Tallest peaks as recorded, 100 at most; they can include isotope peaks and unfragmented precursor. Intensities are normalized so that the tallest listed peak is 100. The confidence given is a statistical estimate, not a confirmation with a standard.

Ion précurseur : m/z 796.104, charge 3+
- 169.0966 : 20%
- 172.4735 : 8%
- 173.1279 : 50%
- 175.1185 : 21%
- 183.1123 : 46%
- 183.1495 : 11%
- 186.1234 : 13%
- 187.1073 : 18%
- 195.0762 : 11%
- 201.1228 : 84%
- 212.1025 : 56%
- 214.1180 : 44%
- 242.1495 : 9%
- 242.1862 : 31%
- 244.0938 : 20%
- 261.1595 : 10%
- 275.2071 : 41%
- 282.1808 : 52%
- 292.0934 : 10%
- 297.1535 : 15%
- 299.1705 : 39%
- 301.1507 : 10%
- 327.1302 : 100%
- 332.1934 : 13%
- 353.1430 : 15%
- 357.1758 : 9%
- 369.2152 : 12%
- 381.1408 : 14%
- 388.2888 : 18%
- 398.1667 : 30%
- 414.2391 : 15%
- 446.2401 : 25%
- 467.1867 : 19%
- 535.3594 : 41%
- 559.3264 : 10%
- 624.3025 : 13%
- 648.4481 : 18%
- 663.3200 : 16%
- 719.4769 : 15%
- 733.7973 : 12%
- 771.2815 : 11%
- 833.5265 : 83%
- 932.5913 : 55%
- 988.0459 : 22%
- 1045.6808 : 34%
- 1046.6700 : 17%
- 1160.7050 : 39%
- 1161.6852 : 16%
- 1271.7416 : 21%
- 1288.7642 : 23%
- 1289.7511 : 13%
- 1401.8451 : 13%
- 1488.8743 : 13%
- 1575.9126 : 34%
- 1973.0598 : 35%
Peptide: LSVNPNDASSLQDLVNALFLKK
Confidence: 99%
Close rivals: none found
PTMs: none
Bonds covered: 15 of 21
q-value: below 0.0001
Protein: DNA 3'-5' helicase (BG04_3035, A0A0B6AMD5)
Order taken from the database: L1-S2, V3-N4, P5-A8
Fragment matches: y2 = 275.2071, y3 = 388.2888, y4 = 535.3594, y5 = 648.4481, y6 = 719.4769, y7 = 833.5265, y8 = 932.5913, y9 = 1045.6808, y10 = 1160.7050, y11 = 1288.7642, y12 = 1401.8451, y13 = 1488.8743, y14 = 1575.9126, y18 = 1973.0598, b2 = 201.1228, b4 = 414.2391, y11-NH3 = 1271.7416, b2-H2O = 183.1123, b3-H2O = 282.1808, a2 = 173.1279, internal SV-H2O = 169.0966, internal VN-CO = 186.1234, internal SV = 187.1073, internal NP = 212.1025, internal VN = 214.1180, internal LQ = 242.1495, internal LK = 242.1862, internal QD = 244.0938, internal LF = 261.1595, internal NAL = 299.1705, internal SVN = 301.1507, internal PND = 327.1302, internal LQD = 357.1758, internal PNDA = 398.1667, internal NALF = 446.2401

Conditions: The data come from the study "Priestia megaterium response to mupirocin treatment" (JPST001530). Organism(s): Priestia megaterium NBRC 15308 = ATCC 14581. The sample: strain: NBRC 15308 (ATCC 14581). The peptides come from proteins digested with trypsin. Data acquired on Q Exactive.